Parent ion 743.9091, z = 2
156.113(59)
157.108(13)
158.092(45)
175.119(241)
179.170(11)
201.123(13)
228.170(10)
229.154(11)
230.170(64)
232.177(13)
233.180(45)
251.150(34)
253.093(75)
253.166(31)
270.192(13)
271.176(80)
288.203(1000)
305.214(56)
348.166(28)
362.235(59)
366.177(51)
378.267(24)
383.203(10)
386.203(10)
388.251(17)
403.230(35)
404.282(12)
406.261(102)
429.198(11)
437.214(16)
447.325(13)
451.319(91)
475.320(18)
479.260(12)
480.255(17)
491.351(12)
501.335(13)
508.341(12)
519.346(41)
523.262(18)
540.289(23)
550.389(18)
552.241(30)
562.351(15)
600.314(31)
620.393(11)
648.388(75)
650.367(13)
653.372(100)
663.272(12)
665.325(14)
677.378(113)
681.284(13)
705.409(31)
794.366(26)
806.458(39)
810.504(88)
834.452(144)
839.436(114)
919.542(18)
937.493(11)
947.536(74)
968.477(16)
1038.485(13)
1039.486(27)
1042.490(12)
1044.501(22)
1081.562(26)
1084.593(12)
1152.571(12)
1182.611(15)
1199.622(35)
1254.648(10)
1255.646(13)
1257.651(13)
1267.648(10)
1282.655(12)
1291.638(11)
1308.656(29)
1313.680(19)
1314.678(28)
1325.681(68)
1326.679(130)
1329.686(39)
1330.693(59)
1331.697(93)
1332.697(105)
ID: (+304.21)-TLEGELHDLR
Probability correct: 0.99
Modifications: a TMTpro tag on the N-terminus | Molecular formula: C58[13C]7H108N16[15N]2O21 | Mass error: -5.1 ppm
Identified fragments: 288.203 is y2, 175.119 is y1, 834.452 is b5, 839.436 is y7, 406.261 is b1, 653.372 is y5, 271.176 is y2-NH3, 648.388 is b3, 253.093 is int(HD), 947.536 is b6, 305.214 is cleaved tag, 366.177 is int(LHD), 158.092 is y1-NH3, 519.346 is b2, 806.458 is a5, 403.230 is y3, 1199.622 is b8, 251.150 is int(LH), 600.314 is b8 2+, 705.409 is b4, 1081.562 is y9, 378.267 is a1, 540.289 is y4, 523.262 is y4-NH3, 919.542 is a6, 968.477 is y8, 437.214 is int(GELH), 270.192 is y2-H2O, 501.335 is b2-H2O, 157.108 is y1-H2O, 479.260 is int(LHDL), 1084.593 is b7, 491.351 is a2, 620.393 is a3, 429.198 is int(LEGE), 386.203 is y3-NH3

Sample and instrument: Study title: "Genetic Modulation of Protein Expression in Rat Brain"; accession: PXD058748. Species: Rattus norvegicus. The sample: material: whole brain. Digested with trypsin. How were the spectra acquired? On Orbitrap Fusion, using HCD.